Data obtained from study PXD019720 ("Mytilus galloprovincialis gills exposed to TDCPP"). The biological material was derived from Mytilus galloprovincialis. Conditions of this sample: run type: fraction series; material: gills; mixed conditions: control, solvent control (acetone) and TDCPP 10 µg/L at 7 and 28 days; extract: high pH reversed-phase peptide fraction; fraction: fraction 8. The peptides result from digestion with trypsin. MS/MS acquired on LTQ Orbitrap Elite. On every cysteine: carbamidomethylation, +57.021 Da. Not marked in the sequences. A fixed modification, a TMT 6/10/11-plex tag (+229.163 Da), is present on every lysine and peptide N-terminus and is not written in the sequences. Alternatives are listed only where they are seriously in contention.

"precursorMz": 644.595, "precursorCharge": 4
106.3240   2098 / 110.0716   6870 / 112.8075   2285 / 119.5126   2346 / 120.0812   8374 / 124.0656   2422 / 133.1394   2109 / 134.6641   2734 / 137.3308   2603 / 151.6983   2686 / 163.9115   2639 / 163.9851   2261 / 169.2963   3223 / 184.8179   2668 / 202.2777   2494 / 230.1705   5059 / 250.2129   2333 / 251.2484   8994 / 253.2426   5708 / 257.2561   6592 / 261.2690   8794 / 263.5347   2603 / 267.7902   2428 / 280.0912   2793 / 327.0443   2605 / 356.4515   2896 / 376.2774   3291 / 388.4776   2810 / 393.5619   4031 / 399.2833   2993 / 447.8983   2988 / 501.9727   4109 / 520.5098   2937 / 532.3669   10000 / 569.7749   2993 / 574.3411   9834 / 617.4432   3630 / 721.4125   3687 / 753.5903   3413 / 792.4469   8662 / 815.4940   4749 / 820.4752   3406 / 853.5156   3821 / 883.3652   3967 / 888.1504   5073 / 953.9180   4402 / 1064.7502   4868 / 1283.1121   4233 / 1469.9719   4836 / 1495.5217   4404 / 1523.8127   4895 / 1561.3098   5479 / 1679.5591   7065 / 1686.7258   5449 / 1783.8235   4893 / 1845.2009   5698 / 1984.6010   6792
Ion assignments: 120.0812 -> imm. F, 230.1705 -> cleaved tag, 376.2774 -> y1, 532.3669 -> y3, 574.3411 -> b4, 721.4125 -> b5, 792.4469 -> b6, 815.4940 -> y5
ID: SVSAFAPICNPINCPWGVK
Certainty: probable
PTMs: only the fixed ones
Elemental formula: C111[13C]8H185N27[15N]2O30S2
Calculated monoisotopic mass: 2574.3493 Da
Share of listed intensity explained: 22%
Bond coverage: 6 of 18
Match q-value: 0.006
From protein: S-formylglutathione hydrolase (MGAL_10B010033, A0A8B6ED11)
Organism: Mytilus galloprovincialis
Order not fixed by the main ion series: S1-A4, P7-C14, P15-W16, G17-V18